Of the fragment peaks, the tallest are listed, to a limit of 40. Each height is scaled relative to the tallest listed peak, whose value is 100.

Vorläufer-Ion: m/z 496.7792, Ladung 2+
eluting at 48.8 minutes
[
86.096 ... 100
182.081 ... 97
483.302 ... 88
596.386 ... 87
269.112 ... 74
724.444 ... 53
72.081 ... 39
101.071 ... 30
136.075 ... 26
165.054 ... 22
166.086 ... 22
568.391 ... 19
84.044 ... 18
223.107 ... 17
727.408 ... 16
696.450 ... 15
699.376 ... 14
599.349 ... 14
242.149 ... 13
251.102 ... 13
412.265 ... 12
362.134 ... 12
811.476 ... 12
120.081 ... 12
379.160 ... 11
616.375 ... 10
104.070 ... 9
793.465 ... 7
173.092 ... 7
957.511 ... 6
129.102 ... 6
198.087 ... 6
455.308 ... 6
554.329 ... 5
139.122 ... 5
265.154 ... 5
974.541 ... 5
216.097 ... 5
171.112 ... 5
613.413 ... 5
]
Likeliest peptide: RAALALQSY, probability 0.99
Modified residues: none
Share of listed intensity explained: 75%
Cleavages seen: 5 of 8
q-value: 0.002
Protein's organism: Homo sapiens
Order taken from the database: R1-L4
Peaks accounted for: 86.096 imm. L/I | 182.081 y1 | 483.302 b5 | 596.386 b6 | 269.112 y2 | 724.444 b7 | 101.071 imm. Q | 136.075 imm. Y | 568.391 a6 | 84.044 imm. Q-NH3 | 696.450 a7 | 242.149 internal LQ | 251.102 y2-H2O | 412.265 b4 | 811.476 b8 | 379.160 y3-H2O | 793.465 b8-H2O | 198.087 internal QS-H2O | 455.308 a5 | 216.097 internal QS

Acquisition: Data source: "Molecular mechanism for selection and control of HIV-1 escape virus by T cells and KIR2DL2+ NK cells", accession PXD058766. Species listed for the study: Homo sapiens and Human immunodeficiency virus 1. Experimental condition: strain: CD4.221-C*12:02; material: B lymphoblastoid cells; treatment: HIV-1 NL4-3 infection; genotype: virus wild type; time: 3 days post infection; extract: HLA class I peptides (W6/32 immunoprecipitation); fraction: even fraction pool. No protease step here; the peptides were measured undigested. Run on Q Exactive HF.